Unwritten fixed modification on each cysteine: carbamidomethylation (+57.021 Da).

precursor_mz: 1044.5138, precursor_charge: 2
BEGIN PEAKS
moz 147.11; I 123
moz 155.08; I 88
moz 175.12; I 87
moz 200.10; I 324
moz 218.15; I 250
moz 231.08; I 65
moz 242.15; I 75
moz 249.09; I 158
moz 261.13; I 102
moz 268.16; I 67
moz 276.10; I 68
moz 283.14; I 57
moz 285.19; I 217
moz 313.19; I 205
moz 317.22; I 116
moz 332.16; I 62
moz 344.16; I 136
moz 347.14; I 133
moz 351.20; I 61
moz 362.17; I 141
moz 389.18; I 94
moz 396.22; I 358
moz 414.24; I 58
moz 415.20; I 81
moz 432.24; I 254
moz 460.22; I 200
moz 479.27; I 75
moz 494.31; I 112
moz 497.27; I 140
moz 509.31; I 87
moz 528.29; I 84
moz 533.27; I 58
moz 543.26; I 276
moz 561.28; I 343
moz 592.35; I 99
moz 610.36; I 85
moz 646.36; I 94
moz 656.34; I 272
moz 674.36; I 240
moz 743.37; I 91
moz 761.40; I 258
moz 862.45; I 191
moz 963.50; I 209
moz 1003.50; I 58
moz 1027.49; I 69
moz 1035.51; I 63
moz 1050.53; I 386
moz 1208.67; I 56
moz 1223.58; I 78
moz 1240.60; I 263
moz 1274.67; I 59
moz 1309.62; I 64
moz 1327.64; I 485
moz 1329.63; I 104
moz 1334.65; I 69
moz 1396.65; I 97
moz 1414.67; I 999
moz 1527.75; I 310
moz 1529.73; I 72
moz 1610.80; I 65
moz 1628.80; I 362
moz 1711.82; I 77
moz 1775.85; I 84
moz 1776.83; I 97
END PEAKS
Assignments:
y1 +K 147.11
y2 +A 218.15
y3 +V 317.22
y4 +D 432.24
y7 +SLE 761.40
y8 +T 862.45
y9 +T 963.50
y10 +S 1050.53
y11 +W[Trp->Kynurenin] 1240.60
y15 1628.80
y16 +M[Oxidation] 1775.85
b3 +AGA 200.10
b4 +L 313.19
b5 +M[Oxidation] 460.22
y4-18 414.24
y11-17 1223.58
y15-18 1610.80
b5-64 396.22
b6-64 497.27
b6-18 543.26
b7-64 610.36
b7-18 656.34
b8-18 743.37
b13-18 1309.62
b14-18 1396.65
a4 285.19
parent-18(2+) 1035.51
internal-M[Oxidation]T-18 231.08
internal-GAL 242.15
internal-M[Oxidation]T 249.09
internal-LM[Oxidation] 261.13
internal-ALM[Oxidation] 332.16
internal-LM[Oxidation]T-18 344.16
internal-LM[Oxidation]T 362.17
internal-GALM[Oxidation] 389.18
Candidates:
- AGALM[Oxidation]TLSSW[Trp->Kynurenin]STTSLEDVAK [good]
Modified residues: oxidation on M5 and oxidation to kynurenine on W10; Chemical formula: C88H146N22O34S; Precursor mass error: +1.8 ppm; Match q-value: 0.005; Source protein: Glycolate Oxidase (GOX, D8LDI6); Protein positions: 122-141; Species: Ectocarpus siliculosus; Precursor neutral mass: 2087.013 Da; Order taken from the database: A1-A3, T6-S9, S14-E16

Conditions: Taxon: Ectocarpus siliculosus. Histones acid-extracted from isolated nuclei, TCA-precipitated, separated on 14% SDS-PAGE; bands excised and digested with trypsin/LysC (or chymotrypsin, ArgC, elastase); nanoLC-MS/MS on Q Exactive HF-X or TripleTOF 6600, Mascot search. Sample details: strain: Ec32; material: histones from isolated nuclei; extract: acid-extracted histones, SDS-PAGE gel band, protease digest. Digestion protease: trypsin. Precursors were fragmented using HCD; instrument: Q Exactive HF-X.